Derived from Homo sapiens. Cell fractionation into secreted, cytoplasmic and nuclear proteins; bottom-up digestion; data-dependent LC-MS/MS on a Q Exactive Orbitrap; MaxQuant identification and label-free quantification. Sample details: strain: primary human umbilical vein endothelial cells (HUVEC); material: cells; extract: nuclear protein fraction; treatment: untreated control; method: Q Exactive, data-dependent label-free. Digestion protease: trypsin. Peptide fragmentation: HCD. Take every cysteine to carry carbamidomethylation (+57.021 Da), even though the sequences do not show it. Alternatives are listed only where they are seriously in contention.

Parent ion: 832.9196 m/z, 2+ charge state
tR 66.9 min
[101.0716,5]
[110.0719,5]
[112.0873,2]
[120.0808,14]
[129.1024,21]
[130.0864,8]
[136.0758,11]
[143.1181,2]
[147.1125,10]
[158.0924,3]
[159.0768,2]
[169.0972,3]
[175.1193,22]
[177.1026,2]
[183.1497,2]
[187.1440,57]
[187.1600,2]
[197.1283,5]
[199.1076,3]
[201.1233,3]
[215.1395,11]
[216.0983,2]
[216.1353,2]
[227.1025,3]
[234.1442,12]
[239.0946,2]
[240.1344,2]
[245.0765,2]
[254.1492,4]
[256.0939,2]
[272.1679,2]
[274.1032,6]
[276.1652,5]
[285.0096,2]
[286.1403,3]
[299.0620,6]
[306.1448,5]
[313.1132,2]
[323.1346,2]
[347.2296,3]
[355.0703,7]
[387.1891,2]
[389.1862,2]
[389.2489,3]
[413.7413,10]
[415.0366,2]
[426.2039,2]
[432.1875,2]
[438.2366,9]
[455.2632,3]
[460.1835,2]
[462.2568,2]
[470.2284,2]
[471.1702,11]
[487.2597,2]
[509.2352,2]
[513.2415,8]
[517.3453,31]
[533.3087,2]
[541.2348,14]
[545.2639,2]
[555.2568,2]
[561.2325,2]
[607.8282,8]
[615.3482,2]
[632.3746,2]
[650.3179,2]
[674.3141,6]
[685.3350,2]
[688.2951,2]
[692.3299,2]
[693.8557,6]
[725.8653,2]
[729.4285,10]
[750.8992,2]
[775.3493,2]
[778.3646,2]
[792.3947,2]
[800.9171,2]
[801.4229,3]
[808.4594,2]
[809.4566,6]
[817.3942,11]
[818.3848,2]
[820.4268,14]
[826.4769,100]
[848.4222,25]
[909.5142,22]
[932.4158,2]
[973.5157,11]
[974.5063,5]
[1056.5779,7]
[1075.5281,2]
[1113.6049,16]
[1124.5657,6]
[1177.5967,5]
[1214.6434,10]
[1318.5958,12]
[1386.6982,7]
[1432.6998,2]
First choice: TLGDTGFM(ox)PPDKITR
Chance of being right: 0.99
Also possible: -
Mods: oxidation on M8; Theoretical neutral mass: 1663.8240 Da; Intensity explained: 58%; Bond coverage: 12 of 14; Protein match: Serine/threonine-protein phosphatase PGAM5, mitochondrial (PGAM5, Q96HS1); Organism: Homo sapiens; Residues the ladder does not order: T1-L2, G3-D4
Peak identities:
  112.0873 immonium R-17
  120.0808 immonium F
  158.0924 y1-17
  159.0768 internal-TG
  175.1193 y1
  187.1440 a2
  197.1283 b2-18
  215.1395 b2
  254.1492 b3-18
  256.0939 internal-GDT-18
  274.1032 internal-GDT
  276.1652 y2
  286.1403 internal-LGD
  306.1448 internal-TGF
  387.1891 b4
  389.2489 y3
  413.7413 y7^2+
  438.2366 internal-PPDK
  455.2632 y8-64^2+
  470.2284 b5-18
  487.2597 y8^2+
  517.3453 y4
  545.2639 b6
  615.3482 y5-17
  632.3746 y5
  674.3141 b7-18
  692.3299 b7
  693.8557 y13-64^2+
  725.8653 y13^2+
  729.4285 y6
  800.9171 precursor-64^2+
  801.4229 precursor-64^2+ M+1
  808.4594 y7-18
  809.4566 y7-17
  826.4769 y7
  909.5142 y8-64
  973.5157 y8
  1113.6049 y10-64
  1177.5967 y10
  1386.6982 y13-64
  1432.6998 y13-18